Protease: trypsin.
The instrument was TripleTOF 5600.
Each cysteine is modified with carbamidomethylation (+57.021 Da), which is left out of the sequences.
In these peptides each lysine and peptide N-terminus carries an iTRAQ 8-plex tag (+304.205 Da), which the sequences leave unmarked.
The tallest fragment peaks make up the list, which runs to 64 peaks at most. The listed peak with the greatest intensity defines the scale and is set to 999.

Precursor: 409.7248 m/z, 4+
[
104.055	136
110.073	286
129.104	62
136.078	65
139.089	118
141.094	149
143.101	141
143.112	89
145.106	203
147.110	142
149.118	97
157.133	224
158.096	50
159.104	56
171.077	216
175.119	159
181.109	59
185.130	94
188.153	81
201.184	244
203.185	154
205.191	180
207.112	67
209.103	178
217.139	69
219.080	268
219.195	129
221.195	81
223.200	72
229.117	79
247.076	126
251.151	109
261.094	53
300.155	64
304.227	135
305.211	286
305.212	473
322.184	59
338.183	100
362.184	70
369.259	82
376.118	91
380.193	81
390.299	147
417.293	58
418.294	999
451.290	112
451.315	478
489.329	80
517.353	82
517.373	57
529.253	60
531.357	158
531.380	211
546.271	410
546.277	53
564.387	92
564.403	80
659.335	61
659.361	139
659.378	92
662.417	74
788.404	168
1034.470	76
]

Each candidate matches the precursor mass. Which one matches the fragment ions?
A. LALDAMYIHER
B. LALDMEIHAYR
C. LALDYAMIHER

(B)
Matches (b and y ions) = 4 for A, 8 for B and 5 for C.

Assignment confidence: very strong, 99%
Fragment matches: b1 at 418.29 | whole tag at 305.21 | immonium H at 110.07 | y6 at 788.40 | y1 at 175.12 | a1 at 390.30 | y5 at 659.36 | immonium M at 104.06 | y2 at 338.18 | internal DME at 376.12 | internal EIH at 380.19 | b2 at 489.33 | y8 at 1034.47 | internal EIH-H2O at 362.18 | immonium Y at 136.08 | internal ALD at 300.16 | y4-NH3 at 529.25 | internal IHA at 322.18 | y4 at 546.28